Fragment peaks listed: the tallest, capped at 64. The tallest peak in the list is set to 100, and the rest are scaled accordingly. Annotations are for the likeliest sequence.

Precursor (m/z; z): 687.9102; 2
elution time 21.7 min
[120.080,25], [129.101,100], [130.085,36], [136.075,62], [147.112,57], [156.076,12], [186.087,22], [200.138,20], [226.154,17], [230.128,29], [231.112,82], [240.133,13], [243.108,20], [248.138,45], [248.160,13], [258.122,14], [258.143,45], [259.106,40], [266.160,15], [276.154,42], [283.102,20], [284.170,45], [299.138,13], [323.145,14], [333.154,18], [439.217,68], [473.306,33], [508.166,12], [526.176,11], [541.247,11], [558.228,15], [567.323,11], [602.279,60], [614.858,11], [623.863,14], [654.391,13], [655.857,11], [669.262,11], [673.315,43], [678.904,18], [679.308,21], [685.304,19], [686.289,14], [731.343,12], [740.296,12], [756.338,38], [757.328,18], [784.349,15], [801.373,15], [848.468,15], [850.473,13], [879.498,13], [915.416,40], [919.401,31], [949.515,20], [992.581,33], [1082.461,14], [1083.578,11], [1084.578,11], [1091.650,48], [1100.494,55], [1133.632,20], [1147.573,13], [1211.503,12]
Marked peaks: [(147.112, "y1 +K"), (284.170, "y2 +H"), (654.391, "y6"), (848.468, "y7 +H(cam)"), (949.515, "y8 +T"), (1133.632, "y10 +AL"), (567.323, "y10^2+"), (623.863, "y11^2+ +L"), (879.498, "b8"), (992.581, "b9 +L"), (1091.650, "b10 +V"), (614.858, "b11^2+ +H"), (129.101, "y1-H2O"), (130.085, "y1-NH3"), (266.160, "y2-H2O"), (678.904, "parent-H2O^2+")]
Match: KLALTH(cam)SALVHK
Estimated confidence: probable, 90%
Modified residues: carbamidomethylation on H6; Calculated mass: 1373.8143 Da; Explained intensity: 28%; Bonds covered: 9 of 11; Source protein: Large ribosomal subunit protein bL35 (rpmI, A5FP03); Residues: 41-52; Organism: Flavobacterium johnsoniae; Precursor neutral mass: 1373.806 Da; Stretches of unproven order: A3-L4, S7-A8

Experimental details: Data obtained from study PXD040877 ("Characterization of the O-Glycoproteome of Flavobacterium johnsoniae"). Sample species: Flavobacterium johnsoniae UW101. Sample details: strain: UW101; material: soluble fraction; extract: SDS-PAGE gel bands, trypsin digest. Proteins were cut into peptides with trypsin. For these measurements the instrument was Orbitrap Fusion Lumos.